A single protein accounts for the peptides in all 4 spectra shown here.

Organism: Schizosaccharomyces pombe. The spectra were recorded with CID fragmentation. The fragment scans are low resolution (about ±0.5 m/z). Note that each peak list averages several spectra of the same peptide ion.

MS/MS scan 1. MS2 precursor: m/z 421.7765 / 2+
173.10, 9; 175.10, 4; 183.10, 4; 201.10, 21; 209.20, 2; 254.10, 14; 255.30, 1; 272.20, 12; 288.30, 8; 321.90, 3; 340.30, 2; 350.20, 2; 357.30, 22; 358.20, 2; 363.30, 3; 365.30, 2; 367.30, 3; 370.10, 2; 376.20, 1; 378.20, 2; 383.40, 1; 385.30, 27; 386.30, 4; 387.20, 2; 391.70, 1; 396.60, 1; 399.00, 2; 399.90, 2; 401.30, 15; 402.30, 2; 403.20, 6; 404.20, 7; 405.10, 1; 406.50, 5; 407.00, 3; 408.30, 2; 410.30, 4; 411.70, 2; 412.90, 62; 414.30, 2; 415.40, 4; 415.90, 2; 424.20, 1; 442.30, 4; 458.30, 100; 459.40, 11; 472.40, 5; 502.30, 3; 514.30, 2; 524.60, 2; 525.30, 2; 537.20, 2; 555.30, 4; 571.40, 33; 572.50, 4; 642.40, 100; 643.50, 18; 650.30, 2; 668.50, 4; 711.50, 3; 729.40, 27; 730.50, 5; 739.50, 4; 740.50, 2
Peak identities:
| m/z | ion |
|---|---|
| 175.10 | y1 |
| 288.30 | y2 |
| 401.30 | y3 |
| 458.30 | y4 |
| 571.40 | y5 |
| 642.40 | y6 |
| 729.40 | y7 |
| 201.10 | b2 |
| 272.20 | b3 |
| 385.30 | b4 |
| 442.30 | b5 |
| 555.30 | b6 |
| 668.50 | b7 |
| 711.50 | y7-H2O |
| 183.10 | b2-H2O |
| 254.10 | b3-H2O |
| 367.30 | b4-H2O |
| 173.10 | a2 |
| 414.30 | a5 |
| 412.90 | prec-H2O^2 |
| 386.30 | b4+i |
| 402.30 | y3+i |
| 459.40 | y4+i |
| 572.50 | y5+i |
| 643.50 | y6+i |
| 730.50 | y7+i |
Assignment: ISALGLLR
Estimated confidence: high

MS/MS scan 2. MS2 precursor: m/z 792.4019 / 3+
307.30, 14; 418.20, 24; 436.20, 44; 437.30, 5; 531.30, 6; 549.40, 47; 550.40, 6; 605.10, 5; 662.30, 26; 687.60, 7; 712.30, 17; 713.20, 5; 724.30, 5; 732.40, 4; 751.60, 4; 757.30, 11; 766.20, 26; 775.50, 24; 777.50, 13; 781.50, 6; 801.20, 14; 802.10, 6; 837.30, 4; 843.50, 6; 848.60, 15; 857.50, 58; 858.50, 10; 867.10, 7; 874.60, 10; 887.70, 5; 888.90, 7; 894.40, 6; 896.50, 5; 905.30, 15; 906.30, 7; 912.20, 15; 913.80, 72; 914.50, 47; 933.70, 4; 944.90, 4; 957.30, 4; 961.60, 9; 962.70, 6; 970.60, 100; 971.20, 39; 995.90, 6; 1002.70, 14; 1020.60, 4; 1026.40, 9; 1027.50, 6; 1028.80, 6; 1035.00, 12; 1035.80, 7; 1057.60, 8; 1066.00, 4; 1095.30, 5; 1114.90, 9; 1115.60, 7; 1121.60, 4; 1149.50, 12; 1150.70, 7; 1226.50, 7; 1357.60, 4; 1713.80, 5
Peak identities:
| m/z | ion |
|---|---|
| 307.30 | y2 |
| 436.20 | y3 |
| 549.40 | y4 |
| 662.30 | y5 |
| 775.50 | y6 |
| 874.60 | y7 |
| 1002.70 | y8 |
| 1149.50 | y9 |
| 732.40 | y12^2 |
| 712.30 | b7 |
| 912.20 | b9 |
| 1026.40 | b10 |
| 1226.50 | b12 |
| 687.60 | b13^2 |
| 751.60 | b14^2 |
| 801.20 | b15^2 |
| 1713.80 | b16 |
| 857.50 | b16^2 |
| 913.80 | b17^2 |
| 970.60 | b18^2 |
| 1035.00 | b19^2 |
| 1114.90 | b20^2 |
| 418.20 | y3-H2O |
| 531.30 | y4-H2O |
| 757.30 | y6-H2O |
| 894.40 | b9-H2O |
| 848.60 | b16-H2O^2 |
| 905.30 | b17-H2O^2 |
| 961.60 | b18-H2O^2 |
| 437.30 | y3+i |
| 550.40 | y4+i |
| 713.20 | b7+i |
| 1027.50 | b10+i |
| 1150.70 | y9+i |
Assignment: NGPQDAESLNSLFQVILLEC(+57.02)K
Estimated confidence: high

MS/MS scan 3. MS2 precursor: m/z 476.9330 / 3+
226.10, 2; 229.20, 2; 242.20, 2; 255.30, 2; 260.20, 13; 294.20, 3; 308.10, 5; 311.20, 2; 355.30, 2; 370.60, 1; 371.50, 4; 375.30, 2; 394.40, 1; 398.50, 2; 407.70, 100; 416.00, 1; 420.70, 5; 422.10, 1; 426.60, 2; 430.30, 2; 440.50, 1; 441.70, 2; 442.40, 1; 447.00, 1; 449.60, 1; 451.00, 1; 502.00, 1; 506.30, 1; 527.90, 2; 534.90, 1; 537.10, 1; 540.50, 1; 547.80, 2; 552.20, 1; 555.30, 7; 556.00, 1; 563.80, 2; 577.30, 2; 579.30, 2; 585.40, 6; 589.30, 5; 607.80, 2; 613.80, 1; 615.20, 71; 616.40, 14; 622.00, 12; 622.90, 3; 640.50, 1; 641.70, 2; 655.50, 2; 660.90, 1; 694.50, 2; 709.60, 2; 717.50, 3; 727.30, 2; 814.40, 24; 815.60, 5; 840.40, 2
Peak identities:
| m/z | ion |
|---|---|
| 260.20 | y2 |
| 589.30 | y5 |
| 717.50 | y6 |
| 814.40 | y7 |
| 407.70 | y7^2 |
| 615.20 | b5 |
| 308.10 | b5^2 |
| 840.40 | b7 |
| 420.70 | b7^2 |
| 585.40 | b10^2 |
| 815.60 | y7+i |
Assignment: RVDPFPQITDLK
Estimated confidence: high

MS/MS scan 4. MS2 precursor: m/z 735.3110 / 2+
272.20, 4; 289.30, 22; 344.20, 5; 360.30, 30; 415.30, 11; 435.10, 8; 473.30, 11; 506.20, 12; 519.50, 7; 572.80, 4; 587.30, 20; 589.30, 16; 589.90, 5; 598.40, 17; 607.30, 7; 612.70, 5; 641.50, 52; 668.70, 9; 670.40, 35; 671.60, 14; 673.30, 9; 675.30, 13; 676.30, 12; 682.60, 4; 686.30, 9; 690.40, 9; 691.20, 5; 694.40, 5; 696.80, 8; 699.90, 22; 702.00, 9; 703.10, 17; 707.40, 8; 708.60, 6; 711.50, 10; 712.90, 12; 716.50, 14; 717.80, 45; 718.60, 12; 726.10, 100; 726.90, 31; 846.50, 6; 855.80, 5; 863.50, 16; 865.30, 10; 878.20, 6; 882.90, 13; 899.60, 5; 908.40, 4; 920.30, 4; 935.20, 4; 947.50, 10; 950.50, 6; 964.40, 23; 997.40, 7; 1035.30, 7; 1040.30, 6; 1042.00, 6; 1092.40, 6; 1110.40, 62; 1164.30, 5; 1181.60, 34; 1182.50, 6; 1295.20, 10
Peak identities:
| m/z | ion |
|---|---|
| 289.30 | y2 |
| 360.30 | y3 |
| 473.30 | y4 |
| 587.30 | y5 |
| 863.50 | y7 |
| 964.40 | y8 |
| 598.40 | y10^2 |
| 435.10 | b3 |
| 506.20 | b4 |
| 607.30 | b5 |
| 997.40 | b8 |
| 1110.40 | b9 |
| 1181.60 | b10 |
| 272.20 | y2-NH3 |
| 846.50 | y7-NH3 |
| 947.50 | y8-NH3 |
| 589.30 | b5-H2O |
| 865.30 | b7-H2O |
| 1092.40 | b9-H2O |
| 726.10 | prec-H2O^2 |
| 1182.50 | b10+i |
Assignment: Q(-17.03)YC(+57.02)ATEM(+15.99)NLANR
Estimated confidence: high

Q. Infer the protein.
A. Importin-alpha re-exporter (kap109, O13671).

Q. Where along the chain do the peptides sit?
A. NGPQDAESLNSLFQVILLECK (190-210), ISALGLLR (838-845), RVDPFPQITDLK (915-926), QYCATEMNLANR (927-938).

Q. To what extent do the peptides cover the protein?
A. Out of 967 residues, 53; that is 5%.